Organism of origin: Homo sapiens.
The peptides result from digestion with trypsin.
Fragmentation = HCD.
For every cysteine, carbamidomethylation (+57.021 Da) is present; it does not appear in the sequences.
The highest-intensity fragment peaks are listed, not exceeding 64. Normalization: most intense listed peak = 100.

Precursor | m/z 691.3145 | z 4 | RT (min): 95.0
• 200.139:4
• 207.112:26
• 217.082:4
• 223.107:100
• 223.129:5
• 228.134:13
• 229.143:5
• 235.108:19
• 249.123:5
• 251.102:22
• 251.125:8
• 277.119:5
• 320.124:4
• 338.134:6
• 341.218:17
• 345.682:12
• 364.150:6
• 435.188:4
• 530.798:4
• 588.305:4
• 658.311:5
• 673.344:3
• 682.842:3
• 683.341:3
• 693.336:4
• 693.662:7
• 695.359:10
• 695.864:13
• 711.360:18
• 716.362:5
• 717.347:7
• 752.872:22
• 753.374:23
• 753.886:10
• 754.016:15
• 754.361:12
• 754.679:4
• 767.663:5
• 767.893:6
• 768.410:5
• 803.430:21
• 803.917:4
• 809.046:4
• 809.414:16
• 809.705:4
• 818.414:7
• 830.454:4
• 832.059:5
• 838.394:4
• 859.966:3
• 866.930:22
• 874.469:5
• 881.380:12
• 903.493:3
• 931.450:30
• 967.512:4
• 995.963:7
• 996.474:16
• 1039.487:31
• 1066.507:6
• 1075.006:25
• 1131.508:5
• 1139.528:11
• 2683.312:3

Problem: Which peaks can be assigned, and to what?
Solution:
530.80: y8^2+
695.36: y11^2+ +VDD
752.87: y12^2+ +D
809.41: y13^2+ +L
866.93: y14^2+ +D
931.45: y15^2+ +E
995.96: y16^2+ +E
1039.49: y17^2+ +S
1075.01: y18^2+ +A
1139.53: y19^2+ +E
809.05: y20^3+ +F
251.10: b2 +SY
338.13: b3 +S
320.12: b3-18
223.11: a2
207.11: SF-28 internal
217.08: SE internal
235.11: SF internal
249.12: FE-28 internal
277.12: FE internal
364.15: SFE internal
435.19: SFEA internal
695.86: y11^2+ 13C
753.37: y12^2+ 13C
996.47: y16^2+ 13C

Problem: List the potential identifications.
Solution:
- SYSFEASEEDLDVDDKVEELMRR (almost certain)

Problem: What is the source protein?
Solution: Homeobox-containing protein 1 (HMBOX1, Q6NT76), residues 146 to 168.

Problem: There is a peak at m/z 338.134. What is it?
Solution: Identity of m/z 338.134: b3 - the first 3 residues (SYS), charge 1+.